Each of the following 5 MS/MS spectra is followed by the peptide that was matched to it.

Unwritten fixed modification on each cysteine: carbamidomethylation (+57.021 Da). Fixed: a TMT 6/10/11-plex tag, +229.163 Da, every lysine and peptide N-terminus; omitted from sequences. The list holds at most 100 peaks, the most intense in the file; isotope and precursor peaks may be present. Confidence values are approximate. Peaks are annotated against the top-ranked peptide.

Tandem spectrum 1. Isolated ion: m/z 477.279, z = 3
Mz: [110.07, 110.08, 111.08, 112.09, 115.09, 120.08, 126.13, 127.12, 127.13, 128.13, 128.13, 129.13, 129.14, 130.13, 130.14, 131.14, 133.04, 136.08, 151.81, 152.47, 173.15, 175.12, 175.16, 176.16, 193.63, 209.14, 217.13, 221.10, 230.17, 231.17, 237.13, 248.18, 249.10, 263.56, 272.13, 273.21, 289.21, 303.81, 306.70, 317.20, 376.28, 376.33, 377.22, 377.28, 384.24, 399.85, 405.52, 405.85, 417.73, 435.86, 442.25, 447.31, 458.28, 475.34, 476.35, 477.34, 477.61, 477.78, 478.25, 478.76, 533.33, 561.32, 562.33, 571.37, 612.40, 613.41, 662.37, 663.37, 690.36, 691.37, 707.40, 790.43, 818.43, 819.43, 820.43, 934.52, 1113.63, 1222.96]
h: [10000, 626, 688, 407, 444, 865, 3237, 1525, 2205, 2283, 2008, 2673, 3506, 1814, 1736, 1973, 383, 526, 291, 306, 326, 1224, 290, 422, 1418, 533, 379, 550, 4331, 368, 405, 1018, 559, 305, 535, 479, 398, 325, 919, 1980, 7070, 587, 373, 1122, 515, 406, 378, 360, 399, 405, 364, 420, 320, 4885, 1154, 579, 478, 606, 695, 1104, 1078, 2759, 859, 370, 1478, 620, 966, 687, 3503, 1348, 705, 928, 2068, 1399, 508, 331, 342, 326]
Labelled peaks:
376.28,y1
475.34,y2
612.40,y3
306.70,y3^2
1113.63,y7
317.20,b1
561.32,b3
690.36,b4
818.43,b5
289.21,a1
533.33,a3
662.37,a4
790.43,a5
209.14,internal HV-CO
237.13,internal HV
110.07,Imm-H
120.08,Imm-F
230.17,cleaved tag
126.13,reporter
127.12,reporter
127.13,reporter
128.13,reporter
128.13,reporter
129.13,reporter
129.14,reporter
130.13,reporter
130.14,reporter
131.14,reporter
111.08,Imm-H isotope
231.17,cleaved tag isotope
377.28,y1 isotope
476.35,y2 isotope
562.33,b3 isotope
613.41,y3 isotope
663.37,a4 isotope
691.37,b4 isotope
819.43,b5 isotope
820.43,b5 2nd isotope
Proposed peptide: SPFEQHVK [0.99]
Modified residues: only the fixed ones
Formula: C60[13C]8H106N14[15N]2O17
Matched intensity: 79%
Observed mass: 1428.815 Da

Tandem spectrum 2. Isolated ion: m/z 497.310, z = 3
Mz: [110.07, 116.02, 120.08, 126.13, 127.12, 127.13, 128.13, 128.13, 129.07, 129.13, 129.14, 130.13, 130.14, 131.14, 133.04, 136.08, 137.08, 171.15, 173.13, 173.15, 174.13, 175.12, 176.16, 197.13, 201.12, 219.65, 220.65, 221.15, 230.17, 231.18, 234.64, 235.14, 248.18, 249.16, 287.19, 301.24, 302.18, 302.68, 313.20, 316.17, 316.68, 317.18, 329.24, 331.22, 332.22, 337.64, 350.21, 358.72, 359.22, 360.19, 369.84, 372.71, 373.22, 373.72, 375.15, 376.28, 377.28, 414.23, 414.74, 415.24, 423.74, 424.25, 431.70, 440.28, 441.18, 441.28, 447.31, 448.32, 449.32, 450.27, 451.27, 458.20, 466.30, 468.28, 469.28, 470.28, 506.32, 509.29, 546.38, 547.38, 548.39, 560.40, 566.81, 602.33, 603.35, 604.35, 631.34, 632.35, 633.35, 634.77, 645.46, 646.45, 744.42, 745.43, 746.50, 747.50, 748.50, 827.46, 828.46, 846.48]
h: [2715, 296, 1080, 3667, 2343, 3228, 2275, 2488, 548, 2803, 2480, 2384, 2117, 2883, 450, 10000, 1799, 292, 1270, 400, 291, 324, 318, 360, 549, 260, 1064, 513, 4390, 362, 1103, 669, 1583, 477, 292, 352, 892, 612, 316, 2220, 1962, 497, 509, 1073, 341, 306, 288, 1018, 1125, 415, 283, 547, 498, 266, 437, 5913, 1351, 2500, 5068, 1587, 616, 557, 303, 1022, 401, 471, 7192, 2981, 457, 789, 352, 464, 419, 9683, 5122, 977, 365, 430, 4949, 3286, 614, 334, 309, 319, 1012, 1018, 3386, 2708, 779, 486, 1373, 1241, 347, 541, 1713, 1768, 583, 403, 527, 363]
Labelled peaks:
376.28,y1
447.31,y2
546.38,y3
645.46,y4
746.50,y5
331.22,b1
468.28,b2
234.64,b2^2
631.34,b3
316.17,b3^2
744.42,b4
372.71,b4^2
827.46,b5-H2O
414.23,b5-H2O^2
440.28,a2
603.35,a3
173.13,internal TV-CO
201.12,internal TV
110.07,Imm-H
136.08,Imm-Y
230.17,cleaved tag
126.13,reporter
127.12,reporter
127.13,reporter
128.13,reporter
128.13,reporter
129.13,reporter
129.14,reporter
130.13,reporter
130.14,reporter
131.14,reporter
137.08,Imm-Y isotope
174.13,internal TV-CO isotope
231.18,cleaved tag isotope
235.14,b2^2 isotope
332.22,b1 isotope
373.22,b4^2 isotope
373.72,b4^2 2nd isotope
377.28,y1 isotope
441.28,a2 isotope
448.32,y2 isotope
449.32,y2 2nd isotope
469.28,b2 isotope
470.28,b2 2nd isotope
547.38,y3 isotope
548.39,y3 2nd isotope
632.35,b3 isotope
633.35,b3 2nd isotope
Proposed peptide: THYITVVAK [0.99]
Modified residues: only the fixed ones
Formula: C64[13C]8H118N14[15N]2O17
Matched intensity: 76%
Observed mass: 1488.908 Da

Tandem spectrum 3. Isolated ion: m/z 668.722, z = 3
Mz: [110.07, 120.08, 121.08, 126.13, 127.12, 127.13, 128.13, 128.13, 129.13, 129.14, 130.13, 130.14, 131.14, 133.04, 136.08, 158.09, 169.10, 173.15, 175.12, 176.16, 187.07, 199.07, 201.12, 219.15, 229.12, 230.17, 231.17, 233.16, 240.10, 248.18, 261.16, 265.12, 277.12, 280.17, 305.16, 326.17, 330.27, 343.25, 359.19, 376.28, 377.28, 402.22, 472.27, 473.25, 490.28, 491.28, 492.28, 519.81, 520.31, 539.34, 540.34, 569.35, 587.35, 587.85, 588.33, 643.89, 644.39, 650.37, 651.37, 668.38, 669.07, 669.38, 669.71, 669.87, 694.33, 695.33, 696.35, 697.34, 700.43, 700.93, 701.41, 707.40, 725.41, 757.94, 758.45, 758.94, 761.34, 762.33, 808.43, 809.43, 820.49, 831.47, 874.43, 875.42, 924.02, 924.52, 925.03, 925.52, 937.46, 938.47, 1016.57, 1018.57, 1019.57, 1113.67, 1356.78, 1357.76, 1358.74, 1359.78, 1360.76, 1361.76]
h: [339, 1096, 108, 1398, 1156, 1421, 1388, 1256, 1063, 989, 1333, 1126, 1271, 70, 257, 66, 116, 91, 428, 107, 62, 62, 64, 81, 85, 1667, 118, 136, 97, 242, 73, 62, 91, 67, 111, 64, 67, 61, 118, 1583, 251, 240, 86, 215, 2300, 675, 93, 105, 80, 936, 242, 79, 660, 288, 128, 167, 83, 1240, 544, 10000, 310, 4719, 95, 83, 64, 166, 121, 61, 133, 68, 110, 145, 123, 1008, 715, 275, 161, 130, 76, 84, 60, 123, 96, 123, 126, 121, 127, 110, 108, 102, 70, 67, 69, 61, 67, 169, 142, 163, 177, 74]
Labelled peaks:
175.12,y1
490.28,y4
831.47,y7
402.22,b2
701.41,b5
587.35,b7^2
643.89,b8^2
700.43,b9^2
757.94,b10^2
158.09,y1-NH3
305.16,y2-NH3
472.27,y4-H2O
473.25,y4-NH3
326.17,internal IDP
120.08,Imm-F
230.17,cleaved tag
126.13,reporter
127.12,reporter
127.13,reporter
128.13,reporter
128.13,reporter
129.13,reporter
129.14,reporter
130.13,reporter
130.14,reporter
131.14,reporter
121.08,Imm-F isotope
231.17,cleaved tag isotope
491.28,y4 isotope
492.28,y4 2nd isotope
587.85,b7^2 isotope
700.93,b9^2 isotope
758.45,b10^2 isotope
758.94,b10^2 2nd isotope
Proposed peptide: GDVSLKDIIDPAFR [0.99]
Modified residues: only the fixed ones
Formula: C85[13C]8H152N20[15N]2O26
Matched intensity: 47%
Observed mass: 2003.144 Da

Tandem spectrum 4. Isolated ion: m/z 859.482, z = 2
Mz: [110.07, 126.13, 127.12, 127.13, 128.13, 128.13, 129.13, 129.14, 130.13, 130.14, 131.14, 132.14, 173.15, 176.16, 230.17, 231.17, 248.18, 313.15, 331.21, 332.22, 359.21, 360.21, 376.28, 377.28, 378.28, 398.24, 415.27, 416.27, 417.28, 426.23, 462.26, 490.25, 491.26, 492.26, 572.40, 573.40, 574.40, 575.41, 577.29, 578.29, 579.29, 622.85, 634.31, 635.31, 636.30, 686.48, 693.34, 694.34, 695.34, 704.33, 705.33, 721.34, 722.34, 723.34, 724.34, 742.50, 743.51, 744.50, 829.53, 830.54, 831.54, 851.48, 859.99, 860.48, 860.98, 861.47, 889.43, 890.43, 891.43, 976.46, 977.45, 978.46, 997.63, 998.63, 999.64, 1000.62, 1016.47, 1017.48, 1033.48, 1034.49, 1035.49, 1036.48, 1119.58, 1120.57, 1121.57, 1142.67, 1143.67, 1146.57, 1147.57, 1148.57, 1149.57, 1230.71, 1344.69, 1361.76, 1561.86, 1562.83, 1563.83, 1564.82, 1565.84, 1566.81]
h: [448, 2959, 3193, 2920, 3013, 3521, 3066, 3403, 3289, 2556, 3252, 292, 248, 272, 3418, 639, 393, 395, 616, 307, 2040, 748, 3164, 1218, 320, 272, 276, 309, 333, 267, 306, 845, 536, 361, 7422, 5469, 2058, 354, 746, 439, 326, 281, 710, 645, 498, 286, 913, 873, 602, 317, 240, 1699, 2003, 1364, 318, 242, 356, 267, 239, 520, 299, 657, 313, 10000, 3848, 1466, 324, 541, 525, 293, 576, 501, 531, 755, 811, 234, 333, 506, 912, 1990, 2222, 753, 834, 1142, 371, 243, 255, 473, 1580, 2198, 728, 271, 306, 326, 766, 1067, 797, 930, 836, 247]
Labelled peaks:
376.28,y1
572.40,y3
742.50,y5
829.53,y6
415.27,y6^2
997.63,y8
359.21,b1
490.25,b2
577.29,b3
634.31,b4
721.34,b5
889.43,b7
976.46,b8
1033.48,b9
1146.57,b10
331.21,a1
462.26,a2
693.34,a5
313.15,internal GSPA
426.23,internal PASGI
230.17,cleaved tag
126.13,reporter
127.12,reporter
127.13,reporter
128.13,reporter
128.13,reporter
129.13,reporter
129.14,reporter
130.13,reporter
130.14,reporter
131.14,reporter
132.14,reporter isotope
231.17,cleaved tag isotope
332.22,a1 isotope
360.21,b1 isotope
377.28,y1 isotope
378.28,y1 2nd isotope
491.26,b2 isotope
573.40,y3 isotope
574.40,y3 2nd isotope
575.41,y3 3rd isotope
578.29,b3 isotope
579.29,b3 2nd isotope
Proposed peptide: EMSGSPASGIPVK [0.99]
Modified residues: only the fixed ones
Formula: C69[13C]8H130N16[15N]2O23S
Matched intensity: 58%
Observed mass: 1716.949 Da

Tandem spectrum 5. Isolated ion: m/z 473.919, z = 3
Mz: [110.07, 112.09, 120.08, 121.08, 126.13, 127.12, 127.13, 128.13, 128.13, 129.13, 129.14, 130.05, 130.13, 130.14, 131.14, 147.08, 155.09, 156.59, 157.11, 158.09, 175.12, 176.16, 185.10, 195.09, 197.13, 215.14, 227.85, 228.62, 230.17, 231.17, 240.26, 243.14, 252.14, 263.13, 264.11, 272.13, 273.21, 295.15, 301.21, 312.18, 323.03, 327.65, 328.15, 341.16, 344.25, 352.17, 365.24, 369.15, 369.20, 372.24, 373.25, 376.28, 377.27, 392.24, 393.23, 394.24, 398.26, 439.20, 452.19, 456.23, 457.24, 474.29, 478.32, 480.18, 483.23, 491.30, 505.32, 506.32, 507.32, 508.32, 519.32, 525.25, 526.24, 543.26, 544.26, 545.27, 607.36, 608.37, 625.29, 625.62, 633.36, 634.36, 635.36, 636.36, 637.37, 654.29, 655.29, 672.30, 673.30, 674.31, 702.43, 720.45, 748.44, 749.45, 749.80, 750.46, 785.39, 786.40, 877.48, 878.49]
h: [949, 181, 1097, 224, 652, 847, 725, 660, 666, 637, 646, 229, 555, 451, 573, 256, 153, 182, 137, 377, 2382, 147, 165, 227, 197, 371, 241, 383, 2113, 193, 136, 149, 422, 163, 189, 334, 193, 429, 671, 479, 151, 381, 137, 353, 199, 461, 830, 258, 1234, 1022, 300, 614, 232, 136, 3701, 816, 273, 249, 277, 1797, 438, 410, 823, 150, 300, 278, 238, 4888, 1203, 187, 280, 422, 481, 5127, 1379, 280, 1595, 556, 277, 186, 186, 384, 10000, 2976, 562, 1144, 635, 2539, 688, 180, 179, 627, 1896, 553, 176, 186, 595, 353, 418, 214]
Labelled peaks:
175.12,y1
312.18,y2
156.59,y2^2
369.20,y3
185.10,y3^2
456.23,y4
228.62,y4^2
543.26,y5
272.13,y5^2
672.30,y6
785.39,y7
393.23,b1
506.32,b2
635.36,b3
748.44,b4
877.48,b5
157.11,y1-H2O
158.09,y1-NH3
295.15,y2-NH3
352.17,y3-NH3
439.20,y4-NH3
525.25,y5-H2O
526.24,y5-NH3
263.13,y5-H2O^2
654.29,y6-H2O
327.65,y6-H2O^2
365.24,a1
478.32,a2
607.36,a3
720.45,a4
195.09,internal GH
215.14,internal LE-CO
243.14,internal LE
369.15,internal SSGH
110.07,Imm-H
112.09,Imm-R-NH3
230.17,cleaved tag
126.13,reporter
127.12,reporter
127.13,reporter
128.13,reporter
128.13,reporter
129.13,reporter
129.14,reporter
130.13,reporter
130.14,reporter
131.14,reporter
231.17,cleaved tag isotope
328.15,y6-H2O^2 isotope
394.24,b1 isotope
457.24,y4 isotope
507.32,b2 isotope
508.32,b2 2nd isotope
544.26,y5 isotope
608.37,a3 isotope
636.36,b3 isotope
637.37,b3 2nd isotope
655.29,y6-H2O isotope
673.30,y6 isotope
674.31,y6 2nd isotope
749.45,b4 isotope
786.40,y7 isotope
878.49,b5 isotope
Proposed peptide: YLELESSGHR [0.99]
Modified residues: only the fixed ones
Formula: C59[13C]4H99N16[15N]O20
Matched intensity: 85%
Observed mass: 1418.735 Da

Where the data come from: The sample was taken from Homo sapiens. The study characterizes the vitreous proteome and phosphoproteome of patients with idiopathic epiretinal membrane, compared with patients with idiopathic macular hole as controls, to find fibrosis-related biomarkers and therapeutic targets. Samples were TMT-labelled and pooled, with parallel reaction monitoring used for verification. Vitreous lysed with protease and phosphatase inhibitors, acetone-precipitated, trypsin-digested, TMT-labelled, high-pH RP fractionated into 9 fractions, IMAC phosphopeptide enrichment; nanoLC-MS/MS on Orbitrap Exploris 480 with FAIMS, DDA HCD. Conditions of this sample: material: vitreous humor. Digest: trypsin. Instrument: Orbitrap Exploris 480; fragmentation: HCD.